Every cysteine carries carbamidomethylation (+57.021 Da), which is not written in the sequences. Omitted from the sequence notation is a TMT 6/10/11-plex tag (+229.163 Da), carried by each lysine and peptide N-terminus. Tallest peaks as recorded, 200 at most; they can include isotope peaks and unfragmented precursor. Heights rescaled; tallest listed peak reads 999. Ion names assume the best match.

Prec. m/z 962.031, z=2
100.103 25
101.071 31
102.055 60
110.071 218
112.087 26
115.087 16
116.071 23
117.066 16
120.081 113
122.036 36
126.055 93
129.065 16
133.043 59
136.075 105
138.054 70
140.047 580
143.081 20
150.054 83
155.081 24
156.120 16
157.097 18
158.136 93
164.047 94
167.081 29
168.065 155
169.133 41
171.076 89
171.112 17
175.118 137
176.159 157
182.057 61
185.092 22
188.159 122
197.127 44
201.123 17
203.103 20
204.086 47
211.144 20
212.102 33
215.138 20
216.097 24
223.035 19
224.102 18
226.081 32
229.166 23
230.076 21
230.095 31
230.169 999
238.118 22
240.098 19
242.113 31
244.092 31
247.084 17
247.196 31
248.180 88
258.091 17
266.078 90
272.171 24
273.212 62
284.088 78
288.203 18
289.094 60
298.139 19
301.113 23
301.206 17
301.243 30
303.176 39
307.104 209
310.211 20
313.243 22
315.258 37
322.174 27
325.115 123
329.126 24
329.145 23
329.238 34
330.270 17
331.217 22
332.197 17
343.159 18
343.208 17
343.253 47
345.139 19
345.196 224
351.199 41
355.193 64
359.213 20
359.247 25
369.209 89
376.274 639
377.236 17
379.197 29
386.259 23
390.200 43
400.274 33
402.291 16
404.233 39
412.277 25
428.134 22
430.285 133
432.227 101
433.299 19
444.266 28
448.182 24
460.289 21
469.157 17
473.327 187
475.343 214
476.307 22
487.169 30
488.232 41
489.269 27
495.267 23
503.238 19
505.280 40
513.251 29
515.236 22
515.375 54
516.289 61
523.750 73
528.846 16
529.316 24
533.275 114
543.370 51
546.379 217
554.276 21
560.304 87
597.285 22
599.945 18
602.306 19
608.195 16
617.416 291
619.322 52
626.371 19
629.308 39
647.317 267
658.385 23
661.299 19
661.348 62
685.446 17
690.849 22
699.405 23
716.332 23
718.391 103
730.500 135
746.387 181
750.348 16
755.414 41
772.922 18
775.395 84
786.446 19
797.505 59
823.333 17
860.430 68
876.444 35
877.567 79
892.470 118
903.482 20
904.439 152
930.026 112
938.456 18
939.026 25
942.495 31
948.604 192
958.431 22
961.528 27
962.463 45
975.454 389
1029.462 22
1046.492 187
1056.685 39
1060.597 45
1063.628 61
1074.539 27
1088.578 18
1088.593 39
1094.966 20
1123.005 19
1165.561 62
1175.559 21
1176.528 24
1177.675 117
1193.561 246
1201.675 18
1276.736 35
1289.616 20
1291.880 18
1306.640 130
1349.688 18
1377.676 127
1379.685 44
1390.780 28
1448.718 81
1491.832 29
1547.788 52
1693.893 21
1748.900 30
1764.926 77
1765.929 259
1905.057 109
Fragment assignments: y1 +K (376.27), y2 +V (475.34), y3 +A (546.38), y4 +A (617.42), y5 +I (730.50), y6 +F (877.57), y7 +A (948.60), y8 +D (1063.63), y9 +N (1177.68), y10 +V (1276.74), y11 +N (1390.78), y12 +T (1491.83), b1 +D (345.20), b2 +S (432.23), b3 +T (533.28), b4 +N (647.32), b5 +V (746.39), b6 +N (860.43), b7 +D (975.45), b8 +A (1046.49), b9 +F (1193.56), b10 +I (1306.64), b11 +A (1377.68), b12 +A (1448.72), b13 +V (1547.79), y1-NH3 (359.25), b4-H2O (629.31), b7-NH3 (958.43), b8-NH3 (1029.46), b9-H2O (1175.56), b9-NH3 (1176.53), b10-NH3 (1289.62), a2 (404.23), a3 (505.28), a4 (619.32), a5 (718.39), a9 (1165.56), a11 (1349.69), int(NDA) (301.11), int(VND) (329.15), int(AFI) (332.20), int(NDAF) (448.18), F immonium (120.08), whole tag (230.17)
Proposed sequence: DSTNVNDAFIAAVK, 99%
Molecular formula: C79[13C]8H141N19[15N]2O27 | Theoretical neutral mass: 1922.0515 Da | Explained intensity: 44% | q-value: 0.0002 | Measured neutral mass: 1922.047 Da | Order taken from the database: none

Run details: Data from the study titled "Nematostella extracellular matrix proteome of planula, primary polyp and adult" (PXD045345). Organism of origin: Nematostella vectensis. Experimental condition: material: decellularized mesoglea (extracellular matrix). Cleavage enzyme: trypsin. The experiment used Q Exactive as its mass spectrometer.